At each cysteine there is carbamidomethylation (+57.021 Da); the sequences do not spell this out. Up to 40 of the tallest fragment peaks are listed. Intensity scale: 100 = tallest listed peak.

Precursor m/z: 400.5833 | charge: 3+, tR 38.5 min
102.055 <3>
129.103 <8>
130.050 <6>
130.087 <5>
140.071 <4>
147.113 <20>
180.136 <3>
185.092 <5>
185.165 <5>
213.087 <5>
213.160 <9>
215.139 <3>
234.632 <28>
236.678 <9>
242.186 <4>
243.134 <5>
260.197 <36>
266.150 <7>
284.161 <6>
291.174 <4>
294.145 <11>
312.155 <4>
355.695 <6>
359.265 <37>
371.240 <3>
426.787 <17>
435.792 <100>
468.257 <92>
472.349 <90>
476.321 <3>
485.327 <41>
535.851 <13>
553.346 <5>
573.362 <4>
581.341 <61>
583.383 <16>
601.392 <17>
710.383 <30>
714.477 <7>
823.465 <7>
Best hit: ETVRLELVLK, probability 99%
Mods: none | Chemical formula: C54H98N14O16 | Theoretical neutral mass: 1198.7285 Da | Precursor error: -0.4 ppm | Residues the ladder does not order: none
Labelled peaks: {"y7++": 435.792, "b4-H2O": 468.257, "y4": 472.349, "b5-H2O": 581.341, "y8++": 485.327, "y3": 359.265, "y2": 260.197, "b6-H2O": 710.383, "b4-H2O++": 234.632, "y1": 147.113, "y5": 601.392, "y7-H2O++": 426.787, "y5-H2O": 583.383, "y9++": 535.851, "y4++": 236.678, "internal LV": 213.160, "y1-H2O": 129.103, "y6": 714.477, "b7-H2O": 823.465, "b6-H2O++": 355.695, "internal LV-CO": 185.165, "y1-NH3": 130.087, "internal LE": 243.134, "b2-H2O": 213.087, "b3-H2O": 312.155, "b5-H2O++": 291.174, "y2-H2O": 242.186, "a1": 102.055, "y8-H2O++": 476.321, "y3++": 180.136, "internal LE-CO": 215.139}

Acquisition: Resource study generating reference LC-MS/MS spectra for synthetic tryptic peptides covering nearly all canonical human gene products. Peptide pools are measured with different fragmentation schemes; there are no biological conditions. The method of fragmentation was HCD. Material: synthetic peptides.